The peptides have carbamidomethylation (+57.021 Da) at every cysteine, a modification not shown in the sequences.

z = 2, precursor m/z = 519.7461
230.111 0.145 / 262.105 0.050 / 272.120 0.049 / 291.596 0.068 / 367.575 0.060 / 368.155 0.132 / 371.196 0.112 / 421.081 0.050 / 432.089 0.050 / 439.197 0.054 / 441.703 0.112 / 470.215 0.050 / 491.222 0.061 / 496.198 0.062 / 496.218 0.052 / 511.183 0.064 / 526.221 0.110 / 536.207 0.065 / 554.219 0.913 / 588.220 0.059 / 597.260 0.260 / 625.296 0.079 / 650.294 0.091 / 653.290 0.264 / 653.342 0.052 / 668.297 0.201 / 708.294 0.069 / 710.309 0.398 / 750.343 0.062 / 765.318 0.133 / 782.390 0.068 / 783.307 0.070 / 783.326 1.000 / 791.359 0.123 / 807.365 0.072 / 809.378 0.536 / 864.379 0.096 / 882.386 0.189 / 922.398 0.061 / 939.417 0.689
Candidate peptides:
- VGVDATHEPGG (99%)
Explained intensity: 57%
Backbone bonds with an ion: 7 of 10
From protein: Glutathione hydrolase proenzyme (CCNA_00565, A0A0H3C5S0)
Residues: 386-396
Precursor neutral mass: 1037.478 Da
Peptide ends: one end was not made by the enzyme
Residues whose order the peaks leave open: H7-E8, P9-G11
Peaks accounted for:
230.111 y3
368.155 internal THE
371.196 b4
441.703 y9^2+
470.215 y10^2+
496.218 y5
597.260 y6
650.294 y7-H2O
668.297 y7
765.318 y8-H2O
783.326 y8
791.359 b8-H2O
809.378 b8
864.379 y9-H2O
882.386 y9
939.417 y10

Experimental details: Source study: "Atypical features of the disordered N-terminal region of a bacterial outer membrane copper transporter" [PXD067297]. Material from Caulobacter vibrioides NA1000 was analysed. The sample: strain: NA1000; medium: PYE. Digest: trypsin. The data come from timsTOF Pro.